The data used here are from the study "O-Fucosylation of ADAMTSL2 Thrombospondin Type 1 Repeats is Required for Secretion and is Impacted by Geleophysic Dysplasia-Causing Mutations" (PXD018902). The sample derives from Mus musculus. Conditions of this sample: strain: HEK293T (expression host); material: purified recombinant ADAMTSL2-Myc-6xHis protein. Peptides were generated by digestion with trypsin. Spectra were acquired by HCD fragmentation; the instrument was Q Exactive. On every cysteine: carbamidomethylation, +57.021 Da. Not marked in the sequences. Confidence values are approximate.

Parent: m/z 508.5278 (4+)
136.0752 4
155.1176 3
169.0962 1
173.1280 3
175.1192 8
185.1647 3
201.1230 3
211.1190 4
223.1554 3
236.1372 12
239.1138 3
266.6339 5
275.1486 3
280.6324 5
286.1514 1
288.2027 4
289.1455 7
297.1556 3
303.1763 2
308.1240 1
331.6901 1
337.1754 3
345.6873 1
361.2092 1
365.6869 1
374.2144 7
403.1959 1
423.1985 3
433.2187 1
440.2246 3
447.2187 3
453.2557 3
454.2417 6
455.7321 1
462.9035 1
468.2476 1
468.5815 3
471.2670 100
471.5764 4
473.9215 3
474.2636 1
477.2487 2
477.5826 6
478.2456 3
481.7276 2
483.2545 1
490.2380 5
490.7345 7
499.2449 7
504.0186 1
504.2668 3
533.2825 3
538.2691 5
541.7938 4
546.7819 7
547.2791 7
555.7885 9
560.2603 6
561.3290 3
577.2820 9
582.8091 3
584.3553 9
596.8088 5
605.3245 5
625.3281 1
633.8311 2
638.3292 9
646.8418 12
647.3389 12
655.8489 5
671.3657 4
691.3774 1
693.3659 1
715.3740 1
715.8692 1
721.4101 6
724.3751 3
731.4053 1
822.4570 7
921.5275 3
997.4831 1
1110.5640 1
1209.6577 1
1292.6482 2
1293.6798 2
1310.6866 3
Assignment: [+26.0157]-KGNNHLGYSLVTHIPAGAR (85%)
Mods: an acetaldehyde adduct on the N-terminus | Intensity explained: 79% | Bond coverage: 14 of 18 | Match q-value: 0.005 | Protein's organism: Mus musculus
Peaks accounted for: 175.1192 -> y1; 303.1763 -> y3; 374.2144 -> y4; 471.2670 -> y5; 236.1372 -> y5²⁺; 584.3553 -> y6; 721.4101 -> y7; 361.2092 -> y7²⁺; 822.4570 -> y8; 921.5275 -> y9; 561.3290 -> y11²⁺; 671.3657 -> y13²⁺; 155.1176 -> b1; 440.2246 -> b4; 577.2820 -> b5; 289.1455 -> b5²⁺; 345.6873 -> b6²⁺; 455.7321 -> b8²⁺; 997.4831 -> b9; 499.2449 -> b9²⁺; 1110.5640 -> b10; 555.7885 -> b10²⁺; 605.3245 -> b11²⁺; 1310.6866 -> b12; 655.8489 -> b12²⁺; 724.3751 -> b13²⁺; 483.2545 -> b13³⁺; 286.1514 -> y3-NH3; 454.2417 -> y5-NH3; 423.1985 -> b4-NH3; 560.2603 -> b5-NH3; 280.6324 -> b5-NH3²⁺; 337.1754 -> b6-NH3²⁺; 365.6869 -> b7-NH3²⁺; 447.2187 -> b8-NH3²⁺; 490.2380 -> b9-H2O²⁺; 490.7345 -> b9-NH3²⁺; 546.7819 -> b10-H2O²⁺; 547.2791 -> b10-NH3²⁺; 596.8088 -> b11-NH3²⁺; 646.8418 -> b12-H2O²⁺; 647.3389 -> b12-NH3²⁺; 715.3740 -> b13-H2O²⁺; 715.8692 -> b13-NH3²⁺; 504.0186 -> precursor-H2O⁴⁺; 504.2668 -> precursor-NH3⁴⁺; 169.0962 -> int PA; 173.1280 -> int SL-CO; 201.1230 -> int SL; 211.1190 -> int TH-CO; 239.1138 -> int TH; 297.1556 -> int PAGA; 308.1240 -> int GYS; 136.0752 -> Y immonium